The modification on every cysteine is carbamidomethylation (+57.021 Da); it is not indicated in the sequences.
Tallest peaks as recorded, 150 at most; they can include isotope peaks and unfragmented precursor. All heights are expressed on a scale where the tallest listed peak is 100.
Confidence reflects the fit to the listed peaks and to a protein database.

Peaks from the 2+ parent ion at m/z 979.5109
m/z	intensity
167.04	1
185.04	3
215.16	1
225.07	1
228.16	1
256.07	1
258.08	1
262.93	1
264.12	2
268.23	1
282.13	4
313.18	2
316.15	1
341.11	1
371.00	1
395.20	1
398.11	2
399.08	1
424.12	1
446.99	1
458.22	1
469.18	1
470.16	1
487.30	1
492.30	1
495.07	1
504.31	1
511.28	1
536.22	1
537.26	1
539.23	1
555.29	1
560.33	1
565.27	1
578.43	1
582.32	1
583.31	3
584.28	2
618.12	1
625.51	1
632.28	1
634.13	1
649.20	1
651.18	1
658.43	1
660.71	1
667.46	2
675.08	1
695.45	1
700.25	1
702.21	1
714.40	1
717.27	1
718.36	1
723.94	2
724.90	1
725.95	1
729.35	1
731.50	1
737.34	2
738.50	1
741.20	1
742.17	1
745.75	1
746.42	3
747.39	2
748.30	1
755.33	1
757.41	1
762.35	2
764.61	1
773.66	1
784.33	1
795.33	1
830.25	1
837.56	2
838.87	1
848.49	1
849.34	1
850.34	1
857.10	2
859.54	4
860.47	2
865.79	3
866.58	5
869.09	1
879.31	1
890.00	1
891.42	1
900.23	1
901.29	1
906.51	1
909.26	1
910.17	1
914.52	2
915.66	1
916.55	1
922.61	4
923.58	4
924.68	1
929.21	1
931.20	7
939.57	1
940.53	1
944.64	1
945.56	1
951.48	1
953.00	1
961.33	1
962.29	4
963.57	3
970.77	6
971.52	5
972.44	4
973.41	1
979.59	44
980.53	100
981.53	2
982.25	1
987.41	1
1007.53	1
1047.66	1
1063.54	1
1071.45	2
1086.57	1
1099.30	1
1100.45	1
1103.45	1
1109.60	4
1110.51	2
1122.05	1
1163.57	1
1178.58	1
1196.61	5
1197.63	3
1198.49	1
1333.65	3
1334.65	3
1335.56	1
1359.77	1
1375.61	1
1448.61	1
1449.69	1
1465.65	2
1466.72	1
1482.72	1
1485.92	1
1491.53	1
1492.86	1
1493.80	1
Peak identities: 185.04 y1 +R(+10.01) | 282.13 y2 +P | 395.20 y3 +I | 583.31 y5 +ST | 746.42 y6 +Y | 859.54 y7 +L | 1109.60 y9 +HL | 555.29 y9^2+ | 1196.61 y10 +S | 1333.65 y11 +H | 667.46 y11^2+ | 837.56 y14^2+ +PQD | 865.79 y15^2+ +G | 228.16 b2 +LN | 762.35 b7 | 849.34 b8 +S | 1375.61 b12 | 167.04 y1-18 | 264.12 y2-18 | 565.27 y5-18 | 729.35 y6-17 | 1178.58 y10-18 | 492.30 b5-18 | 970.77 p-18^2+ | 584.28 y5 M+1 | 747.39 y6 M+1 | 860.47 y7 M+1 | 1110.51 y9 M+1 | 1197.63 y10 M+1 | 1334.65 y11 M+1
Sequences that fit:
- LNGPQDHSHLLYSTIPR(+10.01), 99%
Monoisotopic mass: 1957.0045 Da; Precursor mass error: +1.4 ppm; Matched intensity: 18%; Protein: Catenin delta-1 (CTNND1, O60716)

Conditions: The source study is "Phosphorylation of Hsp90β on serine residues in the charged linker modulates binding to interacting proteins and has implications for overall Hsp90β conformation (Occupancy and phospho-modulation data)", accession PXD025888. Taxonomy: Homo sapiens. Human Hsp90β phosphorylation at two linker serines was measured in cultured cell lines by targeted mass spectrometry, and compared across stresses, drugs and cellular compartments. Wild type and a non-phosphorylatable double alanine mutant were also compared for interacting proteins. The mass spectrometer was Orbitrap Fusion. Fragment tolerance: 0.5 m/z.